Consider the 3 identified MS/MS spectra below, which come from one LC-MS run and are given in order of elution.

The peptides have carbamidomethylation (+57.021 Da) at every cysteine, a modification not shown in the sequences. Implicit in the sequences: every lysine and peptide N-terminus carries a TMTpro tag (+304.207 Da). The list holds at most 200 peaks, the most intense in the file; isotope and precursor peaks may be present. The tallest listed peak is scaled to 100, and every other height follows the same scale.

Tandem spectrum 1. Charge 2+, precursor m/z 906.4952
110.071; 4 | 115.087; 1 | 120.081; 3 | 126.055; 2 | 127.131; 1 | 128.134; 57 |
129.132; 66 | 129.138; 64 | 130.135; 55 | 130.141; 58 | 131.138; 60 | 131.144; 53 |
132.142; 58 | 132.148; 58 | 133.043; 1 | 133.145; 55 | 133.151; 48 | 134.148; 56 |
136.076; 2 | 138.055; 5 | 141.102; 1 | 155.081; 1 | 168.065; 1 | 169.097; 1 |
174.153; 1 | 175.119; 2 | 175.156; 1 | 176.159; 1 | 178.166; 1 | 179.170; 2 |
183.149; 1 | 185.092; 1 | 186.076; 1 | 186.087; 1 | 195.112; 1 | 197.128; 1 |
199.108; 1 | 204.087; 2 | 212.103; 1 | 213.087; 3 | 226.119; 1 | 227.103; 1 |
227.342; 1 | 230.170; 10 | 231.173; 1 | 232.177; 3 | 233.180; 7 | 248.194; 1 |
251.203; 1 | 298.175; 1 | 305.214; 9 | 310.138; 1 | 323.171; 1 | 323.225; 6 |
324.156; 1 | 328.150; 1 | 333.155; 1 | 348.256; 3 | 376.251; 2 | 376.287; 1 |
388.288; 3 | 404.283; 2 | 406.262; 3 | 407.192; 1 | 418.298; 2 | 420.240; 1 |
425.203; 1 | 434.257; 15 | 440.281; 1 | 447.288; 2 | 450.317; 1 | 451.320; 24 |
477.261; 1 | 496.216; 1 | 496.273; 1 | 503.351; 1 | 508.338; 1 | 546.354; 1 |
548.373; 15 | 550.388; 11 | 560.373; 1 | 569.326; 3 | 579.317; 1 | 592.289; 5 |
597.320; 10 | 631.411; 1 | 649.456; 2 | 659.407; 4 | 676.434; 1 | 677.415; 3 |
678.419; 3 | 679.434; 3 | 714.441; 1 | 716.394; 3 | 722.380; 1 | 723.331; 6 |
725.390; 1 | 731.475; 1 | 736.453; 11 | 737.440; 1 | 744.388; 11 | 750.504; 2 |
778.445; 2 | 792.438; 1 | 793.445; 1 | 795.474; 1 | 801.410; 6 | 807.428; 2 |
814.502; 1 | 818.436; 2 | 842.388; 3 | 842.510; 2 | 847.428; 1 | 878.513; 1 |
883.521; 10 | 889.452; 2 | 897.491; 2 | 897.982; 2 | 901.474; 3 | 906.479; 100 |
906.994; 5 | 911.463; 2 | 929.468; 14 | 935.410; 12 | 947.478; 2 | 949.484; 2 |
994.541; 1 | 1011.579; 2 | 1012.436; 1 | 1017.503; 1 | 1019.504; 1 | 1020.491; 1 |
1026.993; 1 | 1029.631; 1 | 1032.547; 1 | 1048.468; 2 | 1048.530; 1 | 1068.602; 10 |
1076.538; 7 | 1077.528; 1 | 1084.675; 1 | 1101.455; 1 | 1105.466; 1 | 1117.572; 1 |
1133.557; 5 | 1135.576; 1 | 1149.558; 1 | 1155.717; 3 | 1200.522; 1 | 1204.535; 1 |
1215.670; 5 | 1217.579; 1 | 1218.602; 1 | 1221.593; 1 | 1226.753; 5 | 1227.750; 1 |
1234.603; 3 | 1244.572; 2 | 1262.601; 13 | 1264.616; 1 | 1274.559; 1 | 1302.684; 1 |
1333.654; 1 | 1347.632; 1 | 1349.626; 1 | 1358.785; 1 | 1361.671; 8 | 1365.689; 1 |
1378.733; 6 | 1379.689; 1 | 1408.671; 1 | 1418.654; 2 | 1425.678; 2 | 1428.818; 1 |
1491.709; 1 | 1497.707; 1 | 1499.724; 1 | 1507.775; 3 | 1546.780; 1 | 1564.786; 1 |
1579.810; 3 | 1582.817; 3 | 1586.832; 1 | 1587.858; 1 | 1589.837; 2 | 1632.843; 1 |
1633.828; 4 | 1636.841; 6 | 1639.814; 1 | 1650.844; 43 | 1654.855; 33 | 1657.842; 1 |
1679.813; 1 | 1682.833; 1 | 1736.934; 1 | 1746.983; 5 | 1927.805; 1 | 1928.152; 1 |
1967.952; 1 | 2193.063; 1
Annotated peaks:
451.320: y1 +K
550.388: y2 +V
679.434: y3 +E
736.453: y4 +G
883.521: y5 +F
1011.579: y6 +Q
1068.602: y7 +G
1215.670: y8 +F
1378.733: y9 +Y
434.257: b1 +E
597.320: b2 +Y
744.388: b3 +F
801.410: b4 +G
929.468: b5 +Q
1076.538: b6 +F
1133.557: b7 +G
1262.601: b8 +E
1361.671: b9 +V
911.463: b5-H2O
406.262: a1
569.326: a2
716.394: a3
901.474: a5
1234.603: a8
897.491: p-H2O++
186.087: internal GQ
333.155: internal FGQ
496.216: internal YFGQ
120.081: F immonium
136.076: Y immonium
305.214: whole tag
127.131: reporter
128.134: reporter
129.132: reporter
129.138: reporter
130.135: reporter
130.141: reporter
131.138: reporter
131.144: reporter
132.142: reporter
132.148: reporter
133.145: reporter
133.151: reporter
134.148: reporter
Putative IDs:
1. EYFGQFGEVK: 99%
Intensity explained: 67%; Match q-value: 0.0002; Stretches of unproven order: none

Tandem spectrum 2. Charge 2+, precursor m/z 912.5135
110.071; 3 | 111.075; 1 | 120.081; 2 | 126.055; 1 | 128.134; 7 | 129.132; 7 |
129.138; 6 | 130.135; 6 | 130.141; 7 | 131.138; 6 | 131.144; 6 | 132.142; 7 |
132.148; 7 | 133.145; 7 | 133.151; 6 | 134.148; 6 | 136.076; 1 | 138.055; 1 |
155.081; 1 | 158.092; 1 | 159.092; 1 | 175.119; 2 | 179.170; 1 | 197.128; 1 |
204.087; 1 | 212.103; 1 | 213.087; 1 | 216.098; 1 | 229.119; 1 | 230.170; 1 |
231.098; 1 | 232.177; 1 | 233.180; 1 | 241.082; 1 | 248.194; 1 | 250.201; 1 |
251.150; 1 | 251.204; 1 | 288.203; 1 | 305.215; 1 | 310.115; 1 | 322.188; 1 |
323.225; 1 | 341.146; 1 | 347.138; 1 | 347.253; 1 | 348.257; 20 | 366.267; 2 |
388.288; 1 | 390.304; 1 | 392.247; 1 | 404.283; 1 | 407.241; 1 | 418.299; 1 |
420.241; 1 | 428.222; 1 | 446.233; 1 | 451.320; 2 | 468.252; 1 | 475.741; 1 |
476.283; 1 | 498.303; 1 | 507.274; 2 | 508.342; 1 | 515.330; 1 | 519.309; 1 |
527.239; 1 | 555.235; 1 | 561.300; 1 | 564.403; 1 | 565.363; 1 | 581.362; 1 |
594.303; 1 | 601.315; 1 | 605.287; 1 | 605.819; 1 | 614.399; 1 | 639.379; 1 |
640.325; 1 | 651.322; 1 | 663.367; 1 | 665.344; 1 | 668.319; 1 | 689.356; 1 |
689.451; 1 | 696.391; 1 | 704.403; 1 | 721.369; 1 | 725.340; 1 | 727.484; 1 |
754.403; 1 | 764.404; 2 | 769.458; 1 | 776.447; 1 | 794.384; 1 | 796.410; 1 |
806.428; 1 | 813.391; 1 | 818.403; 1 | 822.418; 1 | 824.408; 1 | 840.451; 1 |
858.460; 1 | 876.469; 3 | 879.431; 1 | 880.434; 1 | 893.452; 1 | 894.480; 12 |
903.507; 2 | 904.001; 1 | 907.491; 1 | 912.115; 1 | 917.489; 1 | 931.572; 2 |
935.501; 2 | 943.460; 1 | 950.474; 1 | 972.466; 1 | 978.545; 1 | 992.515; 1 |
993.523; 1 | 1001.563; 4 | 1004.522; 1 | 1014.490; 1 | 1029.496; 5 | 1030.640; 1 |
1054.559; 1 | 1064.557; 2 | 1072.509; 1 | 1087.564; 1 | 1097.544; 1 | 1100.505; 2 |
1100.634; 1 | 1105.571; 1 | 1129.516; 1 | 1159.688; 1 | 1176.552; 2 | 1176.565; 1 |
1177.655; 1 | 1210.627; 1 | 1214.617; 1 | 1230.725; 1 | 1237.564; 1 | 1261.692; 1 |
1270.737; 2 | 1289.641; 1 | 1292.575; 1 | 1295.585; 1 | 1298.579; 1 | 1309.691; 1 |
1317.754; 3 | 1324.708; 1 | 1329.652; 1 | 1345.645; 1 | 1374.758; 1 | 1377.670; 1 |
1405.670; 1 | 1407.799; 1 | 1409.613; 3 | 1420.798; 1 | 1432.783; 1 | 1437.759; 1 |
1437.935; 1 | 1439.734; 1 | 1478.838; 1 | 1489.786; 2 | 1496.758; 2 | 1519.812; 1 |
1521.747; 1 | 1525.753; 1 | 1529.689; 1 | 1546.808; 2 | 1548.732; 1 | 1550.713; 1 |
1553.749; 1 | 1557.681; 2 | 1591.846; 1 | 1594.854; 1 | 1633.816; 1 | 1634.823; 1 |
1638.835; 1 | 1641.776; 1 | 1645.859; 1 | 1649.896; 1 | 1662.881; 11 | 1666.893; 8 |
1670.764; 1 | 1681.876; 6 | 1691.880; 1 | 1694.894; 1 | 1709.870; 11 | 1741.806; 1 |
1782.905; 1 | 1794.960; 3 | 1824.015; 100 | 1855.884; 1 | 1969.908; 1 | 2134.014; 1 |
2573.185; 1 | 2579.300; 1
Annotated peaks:
175.119: y1 +R
515.330: y4 +QLV
614.399: y5 +V
727.484: y6 +I
931.572: y8 +GF
1030.640: y9 +V
1159.688: y10 +E
1230.725: y11 +A
1317.754: y12 +S
1432.783: y13 +D
392.247: b1 +S
507.274: b2 +D
594.303: b3 +S
665.344: b4 +A
794.384: b5 +E
893.452: b6 +V
950.474: b7 +G
1097.544: b8 +F
1210.627: b9 +I
1309.691: b10 +V
1437.759: b11 +Q
1649.896: b13 +LV
158.092: y1-NH3
498.303: y4-NH3
903.507: p-H2O++
1824.015: p
120.081: F immonium
305.215: whole tag
128.134: reporter
129.132: reporter
129.138: reporter
130.135: reporter
130.141: reporter
131.138: reporter
131.144: reporter
132.142: reporter
132.148: reporter
133.145: reporter
133.151: reporter
134.148: reporter
904.001: p-H2O++ isotope
Putative IDs:
1. SDSAEVGFIVQLVR: 90%
Intensity explained: 53%; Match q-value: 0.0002; Stretches of unproven order: L12-V13

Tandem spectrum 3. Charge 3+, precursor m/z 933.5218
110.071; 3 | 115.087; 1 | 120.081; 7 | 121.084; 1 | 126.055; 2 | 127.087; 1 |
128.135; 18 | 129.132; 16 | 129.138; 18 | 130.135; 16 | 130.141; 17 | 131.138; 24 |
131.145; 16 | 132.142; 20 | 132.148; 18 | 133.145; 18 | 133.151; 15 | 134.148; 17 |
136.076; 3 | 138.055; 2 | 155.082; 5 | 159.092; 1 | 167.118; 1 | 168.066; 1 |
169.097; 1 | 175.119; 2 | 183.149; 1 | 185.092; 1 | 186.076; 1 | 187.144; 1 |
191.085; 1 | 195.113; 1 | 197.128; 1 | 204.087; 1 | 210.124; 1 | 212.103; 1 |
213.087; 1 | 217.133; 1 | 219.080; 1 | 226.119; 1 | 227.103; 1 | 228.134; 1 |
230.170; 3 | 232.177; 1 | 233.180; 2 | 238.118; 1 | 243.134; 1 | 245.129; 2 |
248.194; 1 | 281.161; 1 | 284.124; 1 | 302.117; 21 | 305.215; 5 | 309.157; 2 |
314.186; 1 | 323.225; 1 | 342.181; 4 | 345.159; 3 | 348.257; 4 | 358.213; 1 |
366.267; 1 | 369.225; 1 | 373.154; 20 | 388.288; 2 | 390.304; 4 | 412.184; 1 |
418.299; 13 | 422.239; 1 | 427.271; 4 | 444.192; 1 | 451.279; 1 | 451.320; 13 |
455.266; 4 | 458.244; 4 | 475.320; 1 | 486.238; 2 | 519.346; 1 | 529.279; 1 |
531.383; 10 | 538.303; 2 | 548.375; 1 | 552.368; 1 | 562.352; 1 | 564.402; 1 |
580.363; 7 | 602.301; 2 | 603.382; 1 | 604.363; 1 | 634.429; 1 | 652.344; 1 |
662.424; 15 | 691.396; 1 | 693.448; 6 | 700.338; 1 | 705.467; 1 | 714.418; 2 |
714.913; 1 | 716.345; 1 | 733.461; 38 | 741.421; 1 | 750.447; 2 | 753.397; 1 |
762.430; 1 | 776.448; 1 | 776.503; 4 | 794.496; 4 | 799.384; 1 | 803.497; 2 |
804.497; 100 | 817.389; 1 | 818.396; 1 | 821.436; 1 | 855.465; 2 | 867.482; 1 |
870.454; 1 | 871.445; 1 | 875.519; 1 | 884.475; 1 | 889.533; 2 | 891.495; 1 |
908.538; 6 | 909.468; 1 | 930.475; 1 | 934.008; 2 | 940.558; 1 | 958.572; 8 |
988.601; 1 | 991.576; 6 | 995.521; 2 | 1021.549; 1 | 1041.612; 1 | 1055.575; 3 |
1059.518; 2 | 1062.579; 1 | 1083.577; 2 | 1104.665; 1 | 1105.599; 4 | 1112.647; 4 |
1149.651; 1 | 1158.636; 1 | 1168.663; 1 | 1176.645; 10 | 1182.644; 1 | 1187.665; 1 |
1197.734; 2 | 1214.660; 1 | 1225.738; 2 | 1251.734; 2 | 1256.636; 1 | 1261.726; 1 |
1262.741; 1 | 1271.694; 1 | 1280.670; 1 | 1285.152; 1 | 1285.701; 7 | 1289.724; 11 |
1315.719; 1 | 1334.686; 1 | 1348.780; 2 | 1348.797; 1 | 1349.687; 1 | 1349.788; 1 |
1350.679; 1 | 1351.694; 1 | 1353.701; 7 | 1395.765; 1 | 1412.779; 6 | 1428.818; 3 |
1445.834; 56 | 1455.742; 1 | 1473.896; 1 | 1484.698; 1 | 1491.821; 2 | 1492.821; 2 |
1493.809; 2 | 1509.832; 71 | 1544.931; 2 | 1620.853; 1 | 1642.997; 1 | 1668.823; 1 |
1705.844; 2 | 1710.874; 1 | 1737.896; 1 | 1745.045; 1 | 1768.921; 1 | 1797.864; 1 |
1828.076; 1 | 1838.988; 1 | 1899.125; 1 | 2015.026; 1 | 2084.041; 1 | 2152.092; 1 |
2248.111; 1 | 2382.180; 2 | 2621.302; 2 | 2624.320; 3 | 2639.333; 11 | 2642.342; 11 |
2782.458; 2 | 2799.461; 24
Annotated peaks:
451.320: y1 +K
580.363: y2 +E
693.448: y3 +L
794.496: y4 +T
908.538: y5 +N
1055.575: y6 +M(ox)
1168.663: y7 +I
1315.719: y8 +F
1412.779: y9 +P
1509.832: y10 +P
418.299: b1 +I
531.383: b2 +L
662.424: b3 +M
733.461: b4 +A
804.497: b5 +A
958.572: b7 +PG
1105.599: b8 +M(ox)
1176.645: b9 +A
1289.724: b10 +I
562.352: y2-H2O
991.576: y6-CH4SO
1104.665: y7-CH4SO
1251.734: y8-CH4SO
1348.780: y9-CH4SO
1395.765: y9-NH3
1445.834: y10-CH4SO
1491.821: y10-H2O
940.558: b7-H2O
1041.612: b8-CH4SO
1112.647: b9-CH4SO
1158.636: b9-H2O
1225.738: b10-CH4SO
390.304: a1
634.429: a3
705.467: a4
776.503: a5
127.087: internal PG-CO
155.082: internal PG
167.118: internal PP-CO
169.097: internal AP
191.085: internal M(ox)A-CO
195.113: internal PP
217.133: internal PF-CO
219.080: internal M(ox)A
226.119: internal APG
243.134: internal LE
245.129: internal PF
302.117: internal PGM(ox)
342.181: internal PPF
358.213: internal PFI
373.154: internal APGM(ox)
455.266: internal IPPF
486.238: internal PGM(ox)AI
602.301: internal PPFIM(ox)
716.345: internal PPFIM(ox)N
120.081: F immonium
305.215: whole tag
128.135: reporter
129.132: reporter
129.138: reporter
130.135: reporter
130.141: reporter
131.138: reporter
131.145: reporter
132.142: reporter
132.148: reporter
133.145: reporter
133.151: reporter
134.148: reporter
121.084: F immonium isotope
1349.788: y9-CH4SO isotope
1492.821: y10-H2O isotope
Putative IDs:
1. ILMAAPGM(ox)AIPPFIM(ox)NTLEK: 99%
Intensity explained: 77%; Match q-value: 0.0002; Stretches of unproven order: P6-G7

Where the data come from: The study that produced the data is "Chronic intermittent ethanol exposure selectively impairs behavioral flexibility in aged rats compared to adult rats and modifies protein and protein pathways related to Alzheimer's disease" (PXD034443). Sample origin: Rattus norvegicus. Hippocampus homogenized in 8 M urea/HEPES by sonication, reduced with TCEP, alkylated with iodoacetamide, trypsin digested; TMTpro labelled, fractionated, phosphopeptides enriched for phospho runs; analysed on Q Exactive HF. Sample details: material: hippocampus; time: aged (70 weeks old at start); tmt mix: ethanol gavage and water gavage rats; fraction: 4. Protein cleavage by trypsin. Acquisition was done on Q Exactive HF.